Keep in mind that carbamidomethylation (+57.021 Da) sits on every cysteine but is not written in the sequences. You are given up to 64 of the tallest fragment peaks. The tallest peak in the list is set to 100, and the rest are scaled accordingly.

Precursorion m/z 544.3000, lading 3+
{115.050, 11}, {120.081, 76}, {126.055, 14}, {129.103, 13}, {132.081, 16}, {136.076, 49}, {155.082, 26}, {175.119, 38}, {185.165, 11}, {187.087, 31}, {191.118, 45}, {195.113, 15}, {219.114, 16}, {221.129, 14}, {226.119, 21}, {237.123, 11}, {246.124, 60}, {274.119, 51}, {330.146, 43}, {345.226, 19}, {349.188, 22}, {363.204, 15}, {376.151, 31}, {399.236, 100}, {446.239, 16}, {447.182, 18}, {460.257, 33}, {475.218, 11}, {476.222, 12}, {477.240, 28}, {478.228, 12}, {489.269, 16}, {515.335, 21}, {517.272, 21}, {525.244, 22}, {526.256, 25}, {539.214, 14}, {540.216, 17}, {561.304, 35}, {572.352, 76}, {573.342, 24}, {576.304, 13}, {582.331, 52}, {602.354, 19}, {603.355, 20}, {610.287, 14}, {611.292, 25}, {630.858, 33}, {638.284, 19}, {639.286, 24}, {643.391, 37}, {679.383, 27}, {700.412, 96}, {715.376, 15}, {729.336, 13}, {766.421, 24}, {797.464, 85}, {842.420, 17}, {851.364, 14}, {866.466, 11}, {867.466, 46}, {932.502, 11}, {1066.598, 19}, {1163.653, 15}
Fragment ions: internal GG (115.050), internal PG (155.082), y1 (175.119), internal PP (195.113), internal PGA (226.119), a2 (246.124), b2 (274.119), y3 (345.226), internal PPPA (363.204), y9++ (399.236), internal PPPPA (460.257), y5 (515.335), internal PPPPAT (561.304), y6 (572.352), y13++ (582.331), y14++ (630.858), y7 (643.391), y15++ (679.383), y8 (700.412), y9 (797.464), y12 (1066.598), y13 (1163.653)
Matches:
- SWPPPPATPGAGGLAVR	90%
PTMs: none
Formula: C75H115N21O20
Calculated mass: 1629.8627 Da
Error: +9.5 ppm
Intensity explained: 49%
Bonds covered: 11 of 16
Protein's organism: Homo sapiens
Measured neutral mass: 1629.878 Da

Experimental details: The sample derives from Homo sapiens. Spectra were acquired by HCD fragmentation.